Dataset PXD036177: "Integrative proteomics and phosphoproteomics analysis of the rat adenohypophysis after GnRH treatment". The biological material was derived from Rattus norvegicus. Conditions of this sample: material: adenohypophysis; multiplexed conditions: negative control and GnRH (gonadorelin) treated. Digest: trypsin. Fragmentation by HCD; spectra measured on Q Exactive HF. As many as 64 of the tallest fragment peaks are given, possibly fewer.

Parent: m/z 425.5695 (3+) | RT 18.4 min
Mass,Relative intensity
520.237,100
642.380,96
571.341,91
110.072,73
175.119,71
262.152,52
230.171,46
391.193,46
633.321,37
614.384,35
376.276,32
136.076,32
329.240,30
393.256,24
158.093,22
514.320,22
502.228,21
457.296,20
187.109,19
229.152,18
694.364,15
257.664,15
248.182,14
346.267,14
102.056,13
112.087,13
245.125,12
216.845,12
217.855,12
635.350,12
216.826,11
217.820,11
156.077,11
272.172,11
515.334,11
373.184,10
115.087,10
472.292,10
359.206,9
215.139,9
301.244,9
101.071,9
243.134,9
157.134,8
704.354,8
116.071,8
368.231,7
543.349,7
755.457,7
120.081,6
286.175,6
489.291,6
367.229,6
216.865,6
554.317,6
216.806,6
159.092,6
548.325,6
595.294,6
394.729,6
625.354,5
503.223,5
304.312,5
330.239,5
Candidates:
1. (tmt)-VQGGALEESR - 0.99
PTMs: a TMT 6/10/11-plex tag on the N-terminus | Elemental formula: C50[13C]4H92N15[15N]O19 | Theoretical neutral mass: 1273.6829 Da | Precursor mass error: +2.9 ppm | Matched intensity: 63% | Cleavages seen: 9 of 9 | Observed mass: 1273.687 Da | Order not fixed by the main ion series: none
Peaks accounted for: 101.071 immonium Q | 102.056 immonium E | 112.087 immonium R-NH3 | 158.093 y1-NH3 | 175.119 y1 | 215.139 internal LE-CO | 230.171 intact tag | 243.134 internal LE | 245.125 y2-NH3 | 262.152 y2 | 301.244 a1 | 329.240 b1 | 373.184 y3-H2O | 391.193 y3 | 457.296 b2 | 502.228 y4-H2O | 514.320 b3 | 520.237 y4 | 543.349 a4 | 554.317 b4-NH3 | 571.341 b4 | 614.384 a5 | 625.354 b5-NH3 | 633.321 y5 | 642.380 b5 | 704.354 y6 | 755.457 b6